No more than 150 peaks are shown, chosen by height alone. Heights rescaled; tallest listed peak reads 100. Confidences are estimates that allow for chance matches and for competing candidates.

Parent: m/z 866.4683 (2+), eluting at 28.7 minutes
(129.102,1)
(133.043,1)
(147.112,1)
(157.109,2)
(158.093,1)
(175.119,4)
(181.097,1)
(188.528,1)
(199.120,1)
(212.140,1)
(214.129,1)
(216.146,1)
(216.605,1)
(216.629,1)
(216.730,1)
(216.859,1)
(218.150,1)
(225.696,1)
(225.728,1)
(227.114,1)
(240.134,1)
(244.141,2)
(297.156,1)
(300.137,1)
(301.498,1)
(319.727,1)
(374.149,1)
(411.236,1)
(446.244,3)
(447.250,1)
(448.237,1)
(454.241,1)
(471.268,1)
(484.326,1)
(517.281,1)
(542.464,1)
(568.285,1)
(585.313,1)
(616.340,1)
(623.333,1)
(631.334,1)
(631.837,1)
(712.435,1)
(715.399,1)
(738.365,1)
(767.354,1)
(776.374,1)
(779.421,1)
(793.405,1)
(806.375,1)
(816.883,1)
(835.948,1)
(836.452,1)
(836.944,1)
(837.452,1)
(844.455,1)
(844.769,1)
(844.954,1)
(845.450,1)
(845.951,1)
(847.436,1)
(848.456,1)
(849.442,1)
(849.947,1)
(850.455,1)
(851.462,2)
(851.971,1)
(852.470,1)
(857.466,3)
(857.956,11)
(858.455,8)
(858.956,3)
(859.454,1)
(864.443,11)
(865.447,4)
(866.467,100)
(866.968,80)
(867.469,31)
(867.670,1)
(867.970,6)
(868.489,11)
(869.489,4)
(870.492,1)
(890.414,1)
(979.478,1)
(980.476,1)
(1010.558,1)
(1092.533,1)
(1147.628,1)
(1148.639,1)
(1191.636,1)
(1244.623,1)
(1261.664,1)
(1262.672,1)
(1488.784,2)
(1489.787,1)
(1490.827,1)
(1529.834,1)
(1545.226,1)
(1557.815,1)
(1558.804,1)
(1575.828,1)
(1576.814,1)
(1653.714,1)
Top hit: RSPTVVLDAAHNPAGAR
Confidence: 99%
Not ruled out: none
Formula: C73H122N26O23; Theoretical neutral mass: 1730.9176 Da; Precursor error: +2.6 ppm; Matched intensity: 88%; Bonds covered: 10 of 16; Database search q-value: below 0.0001; Protein: tetrahydrofolate synthase (OGH68_11900, A0ABY6I5K8); Location: 378-394; Organism: Streptomyces peucetius
Fragment ions:
* 866.467 = precursor 2+
* 866.968 = precursor 2+ 13C
* 867.469 = precursor 2+ 13C2
* 857.956 = precursor-NH3 2+
* 864.443 = y9
* 868.489 = b8
* 858.455 = precursor-NH3 2+ 13C
* 867.970 = precursor 2+ 13C3
* 865.447 = y9 13C
* 869.489 = b8 13C
* 175.119 = y1
* 858.956 = precursor-NH3 2+ 13C2
* 857.466 = precursor-H2O 2+
* 157.109 = y1-H2O
* 851.462 = b8-NH3
* 1488.784 = y15
* 244.141 = b2
* 1261.664 = b12
* 1489.787 = y15 13C
* 471.268 = y5
* 454.241 = y5-NH3
* 1575.828 = y16
* 631.334 = b12 2+
* 568.285 = y6-NH3
* 1262.672 = b12 13C
* 1557.815 = b16
* 1191.636 = y12
* 631.837 = b12 2+ 13C
* 1147.628 = b11
* 227.114 = b2-NH3
* 776.374 = y8-NH3
* 859.454 = precursor-NH3 2+ 13C3
* 585.313 = y6
* 852.470 = b8-NH3 13C
* 1010.558 = b10
* 793.405 = y8
* 979.478 = y10
* 779.421 = b16 2+
* 216.146 = a2
* 870.492 = b8 13C2
* 1148.639 = b11 13C
* 980.476 = y10 13C
* 297.156 = PAGA internal
* 1244.623 = b12-NH3
* 158.093 = y1-NH3

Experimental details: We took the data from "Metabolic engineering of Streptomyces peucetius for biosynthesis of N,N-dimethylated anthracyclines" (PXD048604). The analysed material came from Streptomyces peucetius subsp. caesius. The digest was prepared with trypsin. MS/MS on Q Exactive HF, fragmentation by HCD.